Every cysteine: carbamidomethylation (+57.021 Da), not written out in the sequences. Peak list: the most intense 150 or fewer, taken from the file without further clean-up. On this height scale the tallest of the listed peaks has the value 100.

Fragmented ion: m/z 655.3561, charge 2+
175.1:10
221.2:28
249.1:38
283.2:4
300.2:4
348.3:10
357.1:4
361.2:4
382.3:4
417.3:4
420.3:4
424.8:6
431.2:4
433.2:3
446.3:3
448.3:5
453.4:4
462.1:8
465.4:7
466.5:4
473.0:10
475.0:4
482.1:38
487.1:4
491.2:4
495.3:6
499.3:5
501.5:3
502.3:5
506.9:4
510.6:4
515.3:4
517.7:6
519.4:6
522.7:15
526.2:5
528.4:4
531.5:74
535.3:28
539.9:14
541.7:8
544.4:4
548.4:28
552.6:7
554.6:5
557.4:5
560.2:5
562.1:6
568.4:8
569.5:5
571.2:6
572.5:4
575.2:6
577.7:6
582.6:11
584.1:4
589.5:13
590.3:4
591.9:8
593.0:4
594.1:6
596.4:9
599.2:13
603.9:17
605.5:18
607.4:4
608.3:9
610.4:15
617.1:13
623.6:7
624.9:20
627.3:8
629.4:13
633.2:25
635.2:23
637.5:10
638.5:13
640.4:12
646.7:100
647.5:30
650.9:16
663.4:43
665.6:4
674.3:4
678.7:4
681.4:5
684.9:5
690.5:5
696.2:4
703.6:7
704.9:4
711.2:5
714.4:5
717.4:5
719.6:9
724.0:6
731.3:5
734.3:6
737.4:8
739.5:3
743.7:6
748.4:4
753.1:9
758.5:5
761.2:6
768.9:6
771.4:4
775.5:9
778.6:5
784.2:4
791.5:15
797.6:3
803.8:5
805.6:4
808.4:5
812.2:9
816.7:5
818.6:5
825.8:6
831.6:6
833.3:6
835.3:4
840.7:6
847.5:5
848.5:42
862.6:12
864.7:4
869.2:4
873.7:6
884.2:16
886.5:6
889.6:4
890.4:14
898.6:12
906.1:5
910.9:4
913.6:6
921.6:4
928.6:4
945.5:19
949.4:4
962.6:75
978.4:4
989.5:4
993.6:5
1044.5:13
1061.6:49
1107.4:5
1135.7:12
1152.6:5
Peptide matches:
#1 TFVNGKKSMAAR: 0.99
Modified residues: none | Precursor mass error: +0.3 ppm | Bond coverage: 9 of 11 | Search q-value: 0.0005 | Taxon: Pogona vitticeps | Order not shown by the fragments: T1-F2
Ion assignments: 175.1: y1, 221.2: a2, 249.1: b2, 300.2: y3-NH3, 348.3: b3, 448.3: y4, 462.1: b4, 482.1: y9^2, 502.3: b5-NH3, 519.4: b5, 531.5: y10^2, 535.3: y5, 629.4: b6-H2O, 646.7: precursor-H2O^2, 663.4: y6, 758.5: b7-NH3, 775.5: b7, 791.5: y7, 848.5: y8, 862.6: b8, 945.5: y9-NH3, 962.6: y9, 993.6: b9, 1061.6: y10, 1135.7: b11

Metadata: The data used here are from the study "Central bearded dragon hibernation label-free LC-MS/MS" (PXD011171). The sample comes from Pogona vitticeps. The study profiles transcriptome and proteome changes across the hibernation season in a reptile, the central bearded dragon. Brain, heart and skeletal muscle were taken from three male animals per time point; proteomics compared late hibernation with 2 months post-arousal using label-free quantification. Digestion protease: trypsin. Instrument = Orbitrap Fusion Lumos. Fragments were measured at unit resolution, so match them within 0.5 m/z.